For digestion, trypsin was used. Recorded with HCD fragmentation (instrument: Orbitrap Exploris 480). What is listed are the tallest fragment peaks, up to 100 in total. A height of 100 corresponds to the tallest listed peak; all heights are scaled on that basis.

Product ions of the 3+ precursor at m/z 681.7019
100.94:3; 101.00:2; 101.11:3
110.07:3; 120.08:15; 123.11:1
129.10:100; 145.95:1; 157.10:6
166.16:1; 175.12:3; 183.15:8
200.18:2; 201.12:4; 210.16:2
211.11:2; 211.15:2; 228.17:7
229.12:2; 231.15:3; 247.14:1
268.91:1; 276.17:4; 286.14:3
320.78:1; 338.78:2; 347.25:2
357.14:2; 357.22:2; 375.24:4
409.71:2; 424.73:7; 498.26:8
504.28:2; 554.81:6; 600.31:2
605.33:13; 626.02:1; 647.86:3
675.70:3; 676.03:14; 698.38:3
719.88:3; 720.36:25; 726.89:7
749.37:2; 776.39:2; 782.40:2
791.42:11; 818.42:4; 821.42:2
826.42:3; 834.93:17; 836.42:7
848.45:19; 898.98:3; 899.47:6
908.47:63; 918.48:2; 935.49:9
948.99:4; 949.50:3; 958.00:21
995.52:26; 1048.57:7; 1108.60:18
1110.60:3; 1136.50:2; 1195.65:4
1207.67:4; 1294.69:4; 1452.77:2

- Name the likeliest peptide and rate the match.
  #1 KVFSEGTSVLFKDTEVTR | 0.99

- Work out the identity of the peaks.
  908.47 (y16^2), 995.52 (y8), 720.36 (y6), 958.00 (y17^2), 848.45 (y7), 1108.60 (y9), 834.93 (b15^2), 120.08 (immonium F), 676.03 (precursor-NH3^3), 605.33 (y5), 791.42 (y14^2), 935.49 (b9), 498.26 (y8^2), 1048.57 (b10), 726.89 (y13^2), 228.17 (b2), 424.73 (y7^2), 836.42 (b8), 899.47 (y16-H2O^2), 554.81 (y9^2), 201.12 (internal VT), 1294.69 (y11), 276.17 (y2), 1195.65 (b11), 375.24 (b3), 948.99 (y17-H2O^2), 1207.67 (y10), 818.42 (b8-H2O), 175.12 (y1), 719.88 (b13^2), 647.86 (y11^2), 826.42 (b15-NH3^2), 101.11 (a1), 675.70 (precursor-H2O^3), 698.38 (y12^2), 210.16 (b2-H2O), 357.22 (y3-H2O), 782.40 (y14-H2O^2), 200.18 (a2), 504.28 (y4), 347.25 (a3), 1452.77 (y13), 409.71 (b8-H2O^2), 211.15 (b2-NH3), 247.14 (internal VF)